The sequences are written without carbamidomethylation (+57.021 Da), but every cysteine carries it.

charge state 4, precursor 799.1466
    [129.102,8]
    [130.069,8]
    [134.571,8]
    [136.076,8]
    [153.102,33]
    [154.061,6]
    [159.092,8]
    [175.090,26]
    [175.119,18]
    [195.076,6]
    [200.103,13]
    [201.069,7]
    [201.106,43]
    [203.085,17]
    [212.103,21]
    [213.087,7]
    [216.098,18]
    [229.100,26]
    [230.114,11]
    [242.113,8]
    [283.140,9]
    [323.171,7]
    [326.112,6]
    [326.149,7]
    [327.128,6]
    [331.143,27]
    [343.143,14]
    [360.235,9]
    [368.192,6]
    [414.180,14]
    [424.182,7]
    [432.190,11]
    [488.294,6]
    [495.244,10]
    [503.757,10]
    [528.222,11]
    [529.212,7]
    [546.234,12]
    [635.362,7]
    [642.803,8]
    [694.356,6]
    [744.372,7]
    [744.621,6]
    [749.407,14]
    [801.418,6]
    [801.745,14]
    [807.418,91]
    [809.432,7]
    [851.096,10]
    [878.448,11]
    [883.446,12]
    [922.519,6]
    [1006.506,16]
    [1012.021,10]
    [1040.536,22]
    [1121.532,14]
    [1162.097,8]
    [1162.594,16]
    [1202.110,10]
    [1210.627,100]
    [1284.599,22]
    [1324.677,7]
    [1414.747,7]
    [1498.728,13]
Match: MAQTNPMPGSVGPWKITIYDQENFQGKR
Posterior probability: 99%
Modified residues: none
Molecular formula: C141H217N39O42S2
Explained intensity: 79%
Cleavages seen: 19 of 27
Taxon: Bos taurus
Labelled peaks:
    [129.102,8] [none]
    [130.069,8] [none]
    [134.571,8] [none]
    [136.076,8] [Y immonium]
    [153.102,33] [none]
    [154.061,6] [none]
    [159.092,8] [W immonium]
    [175.090,26] [a2+]
    [175.119,18] [y1+]
    [195.076,6] [none]
    [200.103,13] [internal AQ]
    [201.069,7] [none]
    [201.106,43] [internal PM-CO]
    [203.085,17] [b2+]
    [212.103,21] [internal NP]
    [213.087,7] [none]
    [216.098,18] [internal TN]
    [229.100,26] [internal PM]
    [230.114,11] [internal QT]
    [242.113,8] [internal PGS]
    [283.140,9] [none]
    [323.171,7] [none]
    [326.112,6] [none]
    [326.149,7] [none]
    [327.128,6] [none]
    [331.143,27] [b3+]
    [343.143,14] [internal NPM]
    [360.235,9] [y3+]
    [368.192,6] [none]
    [414.180,14] [b4-H2O+]
    [424.182,7] [none]
    [432.190,11] [b4+]
    [488.294,6] [y4+]
    [495.244,10] [y8-NH3++]
    [503.757,10] [y8++]
    [528.222,11] [b5-H2O+]
    [529.212,7] [b5-NH3+]
    [546.234,12] [b5+]
    [635.362,7] [y5+]
    [642.803,8] [y10++]
    [694.356,6] [none]
    [744.372,7] [none]
    [744.621,6] [none]
    [749.407,14] [y6+]
    [801.418,6] [none]
    [801.745,14] [none]
    [807.418,91] [y21+++]
    [809.432,7] [none]
    [851.096,10] [y22+++]
    [878.448,11] [y7+]
    [883.446,12] [y23+++]
    [922.519,6] [none]
    [1006.506,16] [y8+]
    [1012.021,10] [y16++]
    [1040.536,22] [y17++]
    [1121.532,14] [y9+]
    [1162.097,8] [y20++]
    [1162.594,16] [y20++ M+1]
    [1202.110,10] [y21-NH3++]
    [1210.627,100] [y21++]
    [1284.599,22] [y10+]
    [1324.677,7] [y23++]
    [1414.747,7] [none]
    [1498.728,13] [y12+]

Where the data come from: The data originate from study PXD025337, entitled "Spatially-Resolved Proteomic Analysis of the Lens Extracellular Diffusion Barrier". Species: Bos taurus. The sample: material: lens cortex (laser capture microdissected). Digestion of the proteins employed trypsin. How were the spectra acquired? On Q Exactive Plus, using HCD.